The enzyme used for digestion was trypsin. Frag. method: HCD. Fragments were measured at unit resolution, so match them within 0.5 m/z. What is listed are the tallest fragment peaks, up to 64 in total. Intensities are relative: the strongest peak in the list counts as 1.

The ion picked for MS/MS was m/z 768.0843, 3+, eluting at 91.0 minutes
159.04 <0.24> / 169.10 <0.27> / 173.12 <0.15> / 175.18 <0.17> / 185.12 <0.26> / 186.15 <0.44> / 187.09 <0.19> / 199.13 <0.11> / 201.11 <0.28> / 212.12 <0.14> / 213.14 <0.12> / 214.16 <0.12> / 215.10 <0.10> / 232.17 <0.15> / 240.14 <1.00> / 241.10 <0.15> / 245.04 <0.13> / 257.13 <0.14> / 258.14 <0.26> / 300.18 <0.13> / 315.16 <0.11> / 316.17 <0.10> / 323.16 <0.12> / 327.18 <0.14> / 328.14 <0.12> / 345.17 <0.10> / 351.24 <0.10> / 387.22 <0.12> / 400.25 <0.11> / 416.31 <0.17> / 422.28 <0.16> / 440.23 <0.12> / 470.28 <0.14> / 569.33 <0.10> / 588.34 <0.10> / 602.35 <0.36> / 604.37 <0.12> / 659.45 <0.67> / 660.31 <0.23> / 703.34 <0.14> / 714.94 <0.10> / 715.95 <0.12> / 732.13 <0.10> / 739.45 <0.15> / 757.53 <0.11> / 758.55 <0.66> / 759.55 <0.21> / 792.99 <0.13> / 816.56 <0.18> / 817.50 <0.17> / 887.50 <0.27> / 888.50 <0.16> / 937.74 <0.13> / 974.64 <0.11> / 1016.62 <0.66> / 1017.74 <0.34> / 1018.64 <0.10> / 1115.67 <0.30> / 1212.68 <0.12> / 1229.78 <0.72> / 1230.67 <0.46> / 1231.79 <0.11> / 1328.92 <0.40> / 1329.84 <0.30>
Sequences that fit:
1. ASVISLFAK(+57.02)VNVEEVGGEALGR (confidence 30%)
2. ASVLSLFAK(+57.02)VNVEEVGGEALGR (confidence 30%)
3. ASVISLFAKVNVE(+57.02)EVGGEALGR (confidence 5%)
Peak identities (first sequence): 175.18 = y1; 232.17 = y2; 345.17 = y3; 416.31 = y4; 602.35 = y6; 659.45 = y7; 758.55 = y8; 887.50 = y9; 1016.62 = y10; 1115.67 = y11; 1229.78 = y12; 1328.92 = y13; 757.53 = y14(2+); 792.99 = y15(2+); 159.04 = b2; 258.14 = b3; 186.15 = b4(2+); 974.64 = b9; 214.16 = y2-H2O; 1212.68 = y12-NH3; 240.14 = b3-H2O; 440.23 = b5-H2O; 660.31 = y7 13C; 759.55 = y8 13C; 888.50 = y9 13C; 1017.74 = y10 13C; 1230.67 = y12 13C; 1329.84 = y13 13C